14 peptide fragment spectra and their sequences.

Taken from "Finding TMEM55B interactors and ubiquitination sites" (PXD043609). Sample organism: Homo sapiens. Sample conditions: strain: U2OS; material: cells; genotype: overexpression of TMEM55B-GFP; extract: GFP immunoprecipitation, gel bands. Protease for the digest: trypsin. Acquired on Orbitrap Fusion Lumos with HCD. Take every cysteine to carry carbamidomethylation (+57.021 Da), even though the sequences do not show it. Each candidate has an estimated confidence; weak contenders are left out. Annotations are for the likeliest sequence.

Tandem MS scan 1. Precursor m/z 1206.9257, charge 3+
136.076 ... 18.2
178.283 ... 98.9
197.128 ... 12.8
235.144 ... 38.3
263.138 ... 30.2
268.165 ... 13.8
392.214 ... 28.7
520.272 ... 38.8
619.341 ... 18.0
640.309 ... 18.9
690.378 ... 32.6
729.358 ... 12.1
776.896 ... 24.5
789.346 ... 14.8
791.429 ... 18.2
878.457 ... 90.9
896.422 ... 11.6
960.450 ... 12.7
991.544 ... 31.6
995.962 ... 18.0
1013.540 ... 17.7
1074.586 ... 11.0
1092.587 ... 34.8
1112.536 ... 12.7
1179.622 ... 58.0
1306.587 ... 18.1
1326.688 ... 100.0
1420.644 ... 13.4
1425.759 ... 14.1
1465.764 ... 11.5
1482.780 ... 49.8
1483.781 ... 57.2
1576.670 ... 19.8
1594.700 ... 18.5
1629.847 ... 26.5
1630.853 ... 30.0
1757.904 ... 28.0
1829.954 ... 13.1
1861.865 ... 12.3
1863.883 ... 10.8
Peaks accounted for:
392.214  y4
520.272  y5
619.341  y6
690.378  y7
791.429  y8
878.457  y9
991.544  y10
1092.587  y11
1179.622  y12
1326.688  y13
1425.759  y14
1482.780  y15
1629.847  y16
1757.904  y18
263.138  b2
1306.587  b12
1420.644  b13
1594.700  b15
1861.865  b18
1074.586  y11-18
1465.764  y15-17
789.346  b8-17
235.144  a2
197.128  int. PV
268.165  int. PVA
136.076  immonium Y
1483.781  y15 13C
1630.853  y16 13C
Candidate: YVAGETNAKENENSSPVAGAFGVFSTISTAVQSTGK (secure)

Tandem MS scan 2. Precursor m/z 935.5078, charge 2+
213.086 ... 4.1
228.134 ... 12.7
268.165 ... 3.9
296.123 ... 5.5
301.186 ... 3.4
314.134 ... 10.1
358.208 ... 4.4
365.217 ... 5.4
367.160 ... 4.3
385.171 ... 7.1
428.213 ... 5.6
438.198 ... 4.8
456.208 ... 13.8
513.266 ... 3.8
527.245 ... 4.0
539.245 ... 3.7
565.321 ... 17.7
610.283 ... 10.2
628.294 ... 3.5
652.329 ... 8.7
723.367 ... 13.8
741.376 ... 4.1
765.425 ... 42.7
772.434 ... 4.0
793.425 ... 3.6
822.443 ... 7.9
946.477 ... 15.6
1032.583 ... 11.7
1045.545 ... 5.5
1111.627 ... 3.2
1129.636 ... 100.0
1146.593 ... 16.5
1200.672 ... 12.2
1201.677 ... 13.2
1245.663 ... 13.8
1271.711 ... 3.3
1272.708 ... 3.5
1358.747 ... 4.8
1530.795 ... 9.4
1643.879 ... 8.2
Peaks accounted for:
301.186  y3
358.208  y4
765.425  y9
1032.583  y12
1129.636  y13
565.321  y13^2
1200.672  y14
1271.711  y15
741.376  b8
268.165  b3-18
365.217  b4-18
652.329  b7-18
723.367  b8-18
213.086  int. PD
296.123  int. PDT-18
314.134  int. PDT
385.171  int. PDTA
456.208  int. PDTAA
1201.677  y14 13C
1272.708  y15 13C
Candidate: ATLPDTAAPPGLPPAAAGPGK (probable)

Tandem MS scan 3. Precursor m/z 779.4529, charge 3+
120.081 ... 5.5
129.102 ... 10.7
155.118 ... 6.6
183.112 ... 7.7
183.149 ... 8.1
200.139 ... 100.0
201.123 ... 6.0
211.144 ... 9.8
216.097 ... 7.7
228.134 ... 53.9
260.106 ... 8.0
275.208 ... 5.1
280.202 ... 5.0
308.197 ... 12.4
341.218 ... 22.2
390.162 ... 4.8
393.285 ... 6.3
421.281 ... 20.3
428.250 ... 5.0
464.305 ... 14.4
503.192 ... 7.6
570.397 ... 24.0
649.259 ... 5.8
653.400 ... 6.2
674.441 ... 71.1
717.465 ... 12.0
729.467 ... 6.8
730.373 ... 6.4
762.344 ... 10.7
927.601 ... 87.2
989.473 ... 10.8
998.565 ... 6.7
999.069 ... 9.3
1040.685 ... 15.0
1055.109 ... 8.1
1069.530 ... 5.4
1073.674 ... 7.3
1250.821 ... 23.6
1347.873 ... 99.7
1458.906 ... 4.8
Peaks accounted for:
275.208  y2
570.397  y5
717.465  y6
927.601  y8
464.305  y8^2
1040.685  y9
1250.821  y11
1347.873  y12
674.441  y12^2
998.565  y18^2
1055.109  y19^2
228.134  b2
341.218  b3
428.250  b4
730.373  b7
989.473  b9
129.102  y1-18
1458.906  y13-17
200.139  a2
183.112  int. LS-18
183.149  int. PI-28
201.123  int. LS
211.144  int. PI
216.097  int. SQ
260.106  int. MQ
308.197  int. PPI
390.162  int. SSQS
421.281  int. PPII
653.400  int. PLFPVV
120.081  immonium F
999.069  y18^2 13C
Candidate: NILSSQSMQPPIIPLFPVVKK (secure)

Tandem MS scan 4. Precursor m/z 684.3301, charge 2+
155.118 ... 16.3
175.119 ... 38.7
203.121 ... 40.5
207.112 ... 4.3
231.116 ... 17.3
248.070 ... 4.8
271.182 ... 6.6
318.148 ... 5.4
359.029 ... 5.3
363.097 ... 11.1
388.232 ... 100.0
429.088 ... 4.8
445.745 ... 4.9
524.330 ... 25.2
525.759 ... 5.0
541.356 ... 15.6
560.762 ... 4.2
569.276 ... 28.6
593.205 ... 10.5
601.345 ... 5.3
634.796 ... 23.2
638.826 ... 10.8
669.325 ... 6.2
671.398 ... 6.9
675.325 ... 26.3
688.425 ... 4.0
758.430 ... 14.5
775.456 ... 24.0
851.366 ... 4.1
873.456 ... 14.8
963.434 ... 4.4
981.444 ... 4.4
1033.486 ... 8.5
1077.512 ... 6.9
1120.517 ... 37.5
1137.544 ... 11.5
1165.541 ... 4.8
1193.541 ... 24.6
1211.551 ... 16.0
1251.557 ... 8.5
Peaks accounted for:
175.119  y1
541.356  y4
688.425  y5
775.456  y6
388.232  y6^2
445.745  y7^2
525.759  y8^2
1137.544  y9
569.276  y9^2
634.796  y10^2
231.116  b2
318.148  b3
593.205  b5
1193.541  b10
524.330  y4-17
671.398  y5-17
758.430  y6-17
873.456  y7-17
1033.486  y8-17
1120.517  y9-17
560.762  y9-17^2
1251.557  y10-17
203.121  a2
1165.541  a10
675.325  precursor-18^2
248.070  int. SC
363.097  int. SCD
Candidate: VMSCDSFPIRR (secure)

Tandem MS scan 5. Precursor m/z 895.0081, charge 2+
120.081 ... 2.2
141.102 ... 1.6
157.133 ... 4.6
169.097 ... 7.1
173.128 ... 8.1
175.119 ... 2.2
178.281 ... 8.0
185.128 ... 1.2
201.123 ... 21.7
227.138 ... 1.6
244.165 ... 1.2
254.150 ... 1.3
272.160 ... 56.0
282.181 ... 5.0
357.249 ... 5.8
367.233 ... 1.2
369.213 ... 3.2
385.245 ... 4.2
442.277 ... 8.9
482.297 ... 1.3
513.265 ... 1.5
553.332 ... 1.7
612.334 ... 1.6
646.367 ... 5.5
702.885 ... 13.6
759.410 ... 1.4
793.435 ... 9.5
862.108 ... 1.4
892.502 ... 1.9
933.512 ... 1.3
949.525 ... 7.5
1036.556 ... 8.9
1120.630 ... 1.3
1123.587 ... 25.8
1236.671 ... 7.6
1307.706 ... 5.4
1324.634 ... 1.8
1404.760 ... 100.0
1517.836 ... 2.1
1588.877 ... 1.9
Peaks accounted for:
175.119  y1
442.277  y4
646.367  y6
793.435  y7
892.502  y8
949.525  y9
1036.556  y10
1123.587  y11
1236.671  y12
1307.706  y13
1404.760  y14
702.885  y14^2
1517.836  y15
1588.877  y16
201.123  b2
272.160  b3
385.245  b4
482.297  b5
553.332  b6
254.150  b3-18
367.233  b4-18
173.128  a2
244.165  a3
357.249  a4
141.102  int. PA-28
157.133  int. IA-28
169.097  int. PA
185.128  int. IA
282.181  int. AIP
369.213  int. PAIS
513.265  int. PAISSG
120.081  immonium F
Candidate: SIAIPAISSGVFGFPLGR (secure)

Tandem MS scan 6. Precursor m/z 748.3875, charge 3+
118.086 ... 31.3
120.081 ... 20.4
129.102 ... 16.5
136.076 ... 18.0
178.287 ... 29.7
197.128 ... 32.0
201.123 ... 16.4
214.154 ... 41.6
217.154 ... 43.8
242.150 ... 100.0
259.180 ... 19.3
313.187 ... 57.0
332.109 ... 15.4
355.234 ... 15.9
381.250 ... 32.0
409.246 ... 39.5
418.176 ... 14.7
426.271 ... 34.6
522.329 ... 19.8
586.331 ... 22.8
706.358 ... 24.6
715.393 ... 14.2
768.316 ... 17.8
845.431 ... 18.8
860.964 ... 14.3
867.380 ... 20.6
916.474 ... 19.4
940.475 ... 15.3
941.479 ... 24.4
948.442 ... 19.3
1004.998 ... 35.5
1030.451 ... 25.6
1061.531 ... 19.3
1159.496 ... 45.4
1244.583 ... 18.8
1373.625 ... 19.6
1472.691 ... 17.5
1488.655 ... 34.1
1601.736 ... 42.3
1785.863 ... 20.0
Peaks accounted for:
118.086  y1
217.154  y2
242.150  b2
313.187  b3
426.271  b4
409.246  b4-17
522.329  b5-17
940.475  b17-18^2
1004.998  b18-18^2
214.154  a2
332.109  int. ESD
136.076  immonium Y
Candidate: QLAILDTLYEVHGLESDEVV (probable)

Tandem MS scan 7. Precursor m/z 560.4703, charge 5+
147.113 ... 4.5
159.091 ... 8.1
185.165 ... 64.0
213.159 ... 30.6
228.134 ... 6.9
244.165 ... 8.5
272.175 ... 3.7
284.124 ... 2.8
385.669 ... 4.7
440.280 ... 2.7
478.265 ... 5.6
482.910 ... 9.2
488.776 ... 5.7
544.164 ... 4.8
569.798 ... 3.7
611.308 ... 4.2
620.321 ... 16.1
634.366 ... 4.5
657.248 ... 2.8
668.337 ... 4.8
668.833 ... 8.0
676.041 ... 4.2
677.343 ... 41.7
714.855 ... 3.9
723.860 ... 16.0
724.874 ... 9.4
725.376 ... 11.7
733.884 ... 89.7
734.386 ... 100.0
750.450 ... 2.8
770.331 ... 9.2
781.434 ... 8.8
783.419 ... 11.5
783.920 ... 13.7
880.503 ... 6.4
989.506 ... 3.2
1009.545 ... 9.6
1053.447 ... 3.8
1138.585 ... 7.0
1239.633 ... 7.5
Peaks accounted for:
147.113  y1
244.165  y2
611.308  y10^2
723.860  y12^2
482.910  y12^3
770.331  b6
385.669  b6^2
1053.447  b9
714.855  y12-18^2
159.091  immonium W
Candidate: ILHCMDPGEWLPQTEHCVHLTPK (probable)

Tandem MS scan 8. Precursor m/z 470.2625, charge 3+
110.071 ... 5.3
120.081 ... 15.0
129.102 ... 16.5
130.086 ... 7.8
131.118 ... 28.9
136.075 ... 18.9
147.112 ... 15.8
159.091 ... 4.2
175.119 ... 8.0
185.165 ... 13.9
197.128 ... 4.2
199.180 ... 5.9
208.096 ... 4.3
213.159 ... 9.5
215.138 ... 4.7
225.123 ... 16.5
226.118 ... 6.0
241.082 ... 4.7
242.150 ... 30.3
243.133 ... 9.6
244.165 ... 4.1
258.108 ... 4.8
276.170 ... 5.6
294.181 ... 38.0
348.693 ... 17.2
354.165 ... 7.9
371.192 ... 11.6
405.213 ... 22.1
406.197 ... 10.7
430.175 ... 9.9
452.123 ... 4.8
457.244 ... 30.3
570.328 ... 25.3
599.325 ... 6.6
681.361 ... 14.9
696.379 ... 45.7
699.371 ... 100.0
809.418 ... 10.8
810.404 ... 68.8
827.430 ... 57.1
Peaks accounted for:
175.119  y1
599.325  y5
696.379  y6
348.693  y6^2
213.159  b2
185.165  a2
Candidate: IVLAGCVPQAQPR (probable)

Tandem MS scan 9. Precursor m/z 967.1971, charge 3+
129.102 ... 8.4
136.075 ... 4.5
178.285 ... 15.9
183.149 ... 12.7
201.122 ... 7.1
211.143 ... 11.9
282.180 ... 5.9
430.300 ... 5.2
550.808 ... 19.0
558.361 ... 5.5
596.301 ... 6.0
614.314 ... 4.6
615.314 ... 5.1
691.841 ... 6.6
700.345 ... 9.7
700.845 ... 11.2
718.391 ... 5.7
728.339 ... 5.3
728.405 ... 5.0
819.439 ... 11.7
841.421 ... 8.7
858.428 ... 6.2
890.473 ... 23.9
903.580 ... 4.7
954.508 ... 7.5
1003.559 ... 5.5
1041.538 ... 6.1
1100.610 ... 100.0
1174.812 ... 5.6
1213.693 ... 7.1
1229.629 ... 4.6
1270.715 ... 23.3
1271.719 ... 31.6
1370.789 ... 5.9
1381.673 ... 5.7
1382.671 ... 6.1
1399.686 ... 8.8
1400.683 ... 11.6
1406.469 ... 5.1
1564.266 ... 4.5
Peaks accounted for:
430.300  y4
558.361  y5
718.391  y6
819.439  y7
890.473  y8
1003.559  y9
1100.610  y10
550.808  y10^2
1213.693  y11
1270.715  y12
201.122  b2
614.314  b6
858.428  b8
1229.629  b12
129.102  y1-18
596.301  b6-18
1399.686  b14-18
183.149  int. LP-28
211.143  int. LP
282.180  int. PLA
1271.719  y12 13C
1400.683  b14-18 13C
Candidate: LSIGDQIMSINGTSLVGLPLATCQGIIK (probable)

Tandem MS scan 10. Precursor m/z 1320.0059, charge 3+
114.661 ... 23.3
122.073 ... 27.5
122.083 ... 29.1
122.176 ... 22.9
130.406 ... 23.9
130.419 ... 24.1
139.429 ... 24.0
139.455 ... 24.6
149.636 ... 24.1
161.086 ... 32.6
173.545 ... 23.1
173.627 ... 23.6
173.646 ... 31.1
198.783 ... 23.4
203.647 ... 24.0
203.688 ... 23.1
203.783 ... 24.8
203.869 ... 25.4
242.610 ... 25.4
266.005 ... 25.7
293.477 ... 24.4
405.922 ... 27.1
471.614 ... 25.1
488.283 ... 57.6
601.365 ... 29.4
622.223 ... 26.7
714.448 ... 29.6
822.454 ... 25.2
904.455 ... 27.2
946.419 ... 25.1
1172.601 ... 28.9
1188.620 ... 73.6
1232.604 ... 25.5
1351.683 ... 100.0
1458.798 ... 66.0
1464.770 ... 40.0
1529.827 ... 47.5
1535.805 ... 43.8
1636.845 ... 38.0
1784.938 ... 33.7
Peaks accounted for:
488.283  y4
601.365  y5
714.448  y6
1188.620  y11
1351.683  y12
1464.770  y13
1535.805  y14
1636.845  y15
1458.798  b14
1529.827  b15
Candidate: GLTALDIHPQADLIACGSVNQFTAIYNSSGELINNIK (probable)

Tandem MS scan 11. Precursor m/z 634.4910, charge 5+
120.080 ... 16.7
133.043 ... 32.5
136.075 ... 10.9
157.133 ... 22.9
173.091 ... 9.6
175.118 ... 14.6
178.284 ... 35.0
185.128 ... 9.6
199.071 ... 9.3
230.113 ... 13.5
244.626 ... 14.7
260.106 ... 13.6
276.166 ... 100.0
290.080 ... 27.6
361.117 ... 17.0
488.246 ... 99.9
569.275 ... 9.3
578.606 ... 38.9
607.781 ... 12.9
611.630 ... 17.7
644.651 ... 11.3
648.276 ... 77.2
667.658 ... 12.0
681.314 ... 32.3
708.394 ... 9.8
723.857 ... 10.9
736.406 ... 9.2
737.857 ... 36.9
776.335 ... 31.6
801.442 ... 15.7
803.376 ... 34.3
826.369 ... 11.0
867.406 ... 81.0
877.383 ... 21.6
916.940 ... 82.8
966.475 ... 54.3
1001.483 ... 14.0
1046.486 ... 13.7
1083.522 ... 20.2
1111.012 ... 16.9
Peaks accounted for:
175.118  y1
276.166  y2
488.246  y4
244.626  y4^2
648.276  y5
776.335  y6
877.383  y7
607.781  b10^2
681.314  b11^2
737.857  b12^2
803.376  b13^2
867.406  b14^2
578.606  b14^3
916.940  b15^2
611.630  b15^3
966.475  b16^2
644.651  b16^3
1046.486  b17^2
1111.012  b18^2
173.091  int. AT
230.113  int. TQ
260.106  int. MQ
290.080  int. CE
361.117  int. CEA
120.080  immonium F
133.043  immonium C(cam)
Candidate: ANFDKESERHFIMQVVCEATQCPDTR (secure)

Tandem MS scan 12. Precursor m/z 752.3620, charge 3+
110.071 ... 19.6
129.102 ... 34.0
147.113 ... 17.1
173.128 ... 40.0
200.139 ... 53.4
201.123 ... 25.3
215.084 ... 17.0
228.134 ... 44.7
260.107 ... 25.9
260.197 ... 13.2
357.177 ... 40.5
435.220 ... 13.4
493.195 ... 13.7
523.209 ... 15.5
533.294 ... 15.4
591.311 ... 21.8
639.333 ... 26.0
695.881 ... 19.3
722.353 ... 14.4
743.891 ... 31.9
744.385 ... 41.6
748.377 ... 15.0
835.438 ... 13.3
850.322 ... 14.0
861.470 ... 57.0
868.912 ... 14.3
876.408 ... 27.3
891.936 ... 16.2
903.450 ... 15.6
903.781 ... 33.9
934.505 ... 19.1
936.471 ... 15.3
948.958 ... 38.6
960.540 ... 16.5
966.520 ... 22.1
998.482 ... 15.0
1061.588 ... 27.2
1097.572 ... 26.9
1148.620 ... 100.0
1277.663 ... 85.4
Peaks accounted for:
147.113  y1
966.520  y8
748.377  y13^2
891.936  y16^2
948.958  y17^2
998.482  y18^2
260.107  b3
129.102  y1-18
110.071  immonium H
Candidate: GAMVNATDYHGATPLHLACQK (probable)

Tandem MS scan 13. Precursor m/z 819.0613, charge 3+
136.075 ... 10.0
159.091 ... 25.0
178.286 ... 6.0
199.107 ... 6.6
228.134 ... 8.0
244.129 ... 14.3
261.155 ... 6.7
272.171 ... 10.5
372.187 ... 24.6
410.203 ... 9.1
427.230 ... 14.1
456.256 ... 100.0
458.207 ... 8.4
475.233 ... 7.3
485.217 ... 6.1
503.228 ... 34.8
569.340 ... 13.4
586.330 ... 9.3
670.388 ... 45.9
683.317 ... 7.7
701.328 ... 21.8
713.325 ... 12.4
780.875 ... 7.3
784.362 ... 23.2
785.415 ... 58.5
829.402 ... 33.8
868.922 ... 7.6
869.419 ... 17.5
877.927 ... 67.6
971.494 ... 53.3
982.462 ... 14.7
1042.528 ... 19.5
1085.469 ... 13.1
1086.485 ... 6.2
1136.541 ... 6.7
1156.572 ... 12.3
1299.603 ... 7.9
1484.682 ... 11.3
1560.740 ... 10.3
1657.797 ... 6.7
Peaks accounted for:
272.171  y2
456.256  y4
569.340  y5
670.388  y6
785.415  y7
971.494  y8
1042.528  y9
1156.572  y10
1560.740  y14
780.875  y14^2
1657.797  y15
829.402  y15^2
877.927  y16^2
244.129  b3
372.187  b4
503.228  b5
701.328  b7
1136.541  b12
1299.603  b13
1484.682  b15
868.922  y16-18^2
869.419  y16-17^2
485.217  b5-18
683.317  b7-18
475.233  a5
199.107  int. PT
228.134  int. VQ
458.207  int. QMPT
136.075  immonium Y
159.091  immonium W
Candidate: SGVQMPTPPPSGYNAWDTLPSPR (secure)

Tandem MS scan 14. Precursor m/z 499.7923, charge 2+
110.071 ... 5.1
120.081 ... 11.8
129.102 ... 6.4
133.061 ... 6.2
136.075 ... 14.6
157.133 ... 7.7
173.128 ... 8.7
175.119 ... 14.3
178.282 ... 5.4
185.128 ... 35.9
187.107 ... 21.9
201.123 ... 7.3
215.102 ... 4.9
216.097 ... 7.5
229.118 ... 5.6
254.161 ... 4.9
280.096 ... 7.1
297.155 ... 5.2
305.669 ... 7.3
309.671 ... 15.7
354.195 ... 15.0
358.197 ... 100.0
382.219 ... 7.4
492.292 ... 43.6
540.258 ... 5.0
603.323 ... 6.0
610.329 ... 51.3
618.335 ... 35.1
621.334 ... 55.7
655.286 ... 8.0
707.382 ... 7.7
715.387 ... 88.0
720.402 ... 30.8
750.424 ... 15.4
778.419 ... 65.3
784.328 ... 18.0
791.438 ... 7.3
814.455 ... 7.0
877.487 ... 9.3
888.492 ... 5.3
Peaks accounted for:
175.119  y1
618.335  y5
309.671  y5^2
715.387  y6
358.197  y6^2
814.455  y7
185.128  b2
157.133  a2
120.081  immonium F
Candidate: LAVPPFAQR (secure)